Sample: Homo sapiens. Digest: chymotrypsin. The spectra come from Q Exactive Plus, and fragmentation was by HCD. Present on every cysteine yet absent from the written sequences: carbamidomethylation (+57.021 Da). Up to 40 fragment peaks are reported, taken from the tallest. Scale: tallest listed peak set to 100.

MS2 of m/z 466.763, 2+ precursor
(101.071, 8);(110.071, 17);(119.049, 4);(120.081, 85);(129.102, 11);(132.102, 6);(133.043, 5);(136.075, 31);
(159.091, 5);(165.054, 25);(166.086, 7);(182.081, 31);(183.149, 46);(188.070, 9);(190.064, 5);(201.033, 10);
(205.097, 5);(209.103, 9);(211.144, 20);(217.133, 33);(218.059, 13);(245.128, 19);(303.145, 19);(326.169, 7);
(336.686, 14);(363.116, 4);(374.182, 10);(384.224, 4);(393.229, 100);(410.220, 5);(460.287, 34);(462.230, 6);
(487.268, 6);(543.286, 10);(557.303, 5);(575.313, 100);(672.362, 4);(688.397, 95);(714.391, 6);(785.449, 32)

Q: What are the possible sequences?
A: FPLDTARL
Confidence: 99%
Other contenders: none

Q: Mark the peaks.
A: y1 at 132.102, y4 at 460.287, y5 at 575.313, y6 at 688.397, y7 at 785.449, y7^2 at 393.229, b2 at 245.128, y5-H2O at 557.303, y7-H2O^2 at 384.224, a2 at 217.133, internal-PL-CO at 183.149, internal-PL at 211.144, internal-PLD at 326.169, immonium F at 120.081

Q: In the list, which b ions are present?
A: b2.